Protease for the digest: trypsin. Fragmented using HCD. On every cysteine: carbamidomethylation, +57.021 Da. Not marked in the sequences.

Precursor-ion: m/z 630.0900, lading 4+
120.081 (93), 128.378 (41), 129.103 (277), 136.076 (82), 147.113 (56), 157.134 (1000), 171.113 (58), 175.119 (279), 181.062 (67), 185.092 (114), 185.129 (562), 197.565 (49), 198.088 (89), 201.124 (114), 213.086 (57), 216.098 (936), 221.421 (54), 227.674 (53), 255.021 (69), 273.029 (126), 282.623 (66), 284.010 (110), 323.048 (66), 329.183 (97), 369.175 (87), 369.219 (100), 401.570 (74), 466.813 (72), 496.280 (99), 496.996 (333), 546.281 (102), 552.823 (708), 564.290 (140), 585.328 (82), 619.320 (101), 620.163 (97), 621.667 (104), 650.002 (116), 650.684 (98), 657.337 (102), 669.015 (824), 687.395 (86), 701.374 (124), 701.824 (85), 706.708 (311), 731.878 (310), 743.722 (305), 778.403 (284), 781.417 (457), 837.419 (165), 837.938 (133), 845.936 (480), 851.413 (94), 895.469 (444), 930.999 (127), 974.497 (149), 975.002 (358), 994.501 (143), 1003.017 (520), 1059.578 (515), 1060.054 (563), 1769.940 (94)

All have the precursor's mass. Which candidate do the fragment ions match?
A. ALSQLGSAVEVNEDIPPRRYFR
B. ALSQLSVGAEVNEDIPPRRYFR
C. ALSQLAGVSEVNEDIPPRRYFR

Best fit: A

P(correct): 90%
Assigned peaks: 175.119 = y1; 496.280 = y7 2+; 552.823 = y8 2+; 731.878 = y11 2+; 781.417 = y12 2+; 845.936 = y13 2+; 564.290 = y13 3+; 895.469 = y14 2+; 930.999 = y15 2+; 974.497 = y16 2+; 650.002 = y16 3+; 1003.017 = y17 2+; 669.015 = y17 3+; 706.708 = y18 3+; 778.403 = y20 3+; 185.129 = b2; 837.419 = y13-NH3 2+; 994.501 = y17-NH3 2+; 157.134 = a2; 171.113 = int LG; 198.088 = int SQ-H2O; 201.124 = int LS; 216.098 = int SQ; 329.183 = int LSQ; 120.081 = imm. F; 136.076 = imm. Y